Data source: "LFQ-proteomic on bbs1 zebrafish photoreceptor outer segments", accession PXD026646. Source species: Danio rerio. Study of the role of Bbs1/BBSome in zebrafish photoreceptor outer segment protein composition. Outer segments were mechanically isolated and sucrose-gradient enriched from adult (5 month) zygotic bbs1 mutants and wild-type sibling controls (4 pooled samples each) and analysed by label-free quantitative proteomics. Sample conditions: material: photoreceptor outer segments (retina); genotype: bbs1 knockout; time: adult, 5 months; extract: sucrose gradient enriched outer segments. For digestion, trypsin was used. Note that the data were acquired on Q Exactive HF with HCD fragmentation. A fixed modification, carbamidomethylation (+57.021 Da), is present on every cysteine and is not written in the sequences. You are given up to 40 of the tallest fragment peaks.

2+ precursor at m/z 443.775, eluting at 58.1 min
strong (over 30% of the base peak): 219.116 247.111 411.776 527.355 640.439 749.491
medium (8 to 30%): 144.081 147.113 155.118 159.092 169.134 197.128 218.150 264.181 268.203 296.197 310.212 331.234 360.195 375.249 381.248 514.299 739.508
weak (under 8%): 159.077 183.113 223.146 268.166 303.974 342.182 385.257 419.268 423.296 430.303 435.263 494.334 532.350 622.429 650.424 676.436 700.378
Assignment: M(+15.99)VLPVLAK, probability 99%
Theoretical neutral mass: 885.5358 Da
Cleavages seen: 7 of 7
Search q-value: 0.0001
Residues the ladder does not order: none
Peak assignments: 147.113: y1; 169.134: internal PV-CO; 183.113: b2-CH4SO; 197.128: internal PV; 218.150: y2; 219.116: a2; 247.111: b2; 264.181: y5²⁺; 296.197: b3-CH4SO; 310.212: internal VLP; 331.234: y3; 342.182: b3-H2O; 360.195: b3; 381.248: internal PVLA; 411.776: parent-CH4SO²⁺; 423.296: internal LPVL; 430.303: y4; 435.263: parent-NH3²⁺; 527.355: y5; 640.439: y6; 676.436: b7-CH4SO; 739.508: y7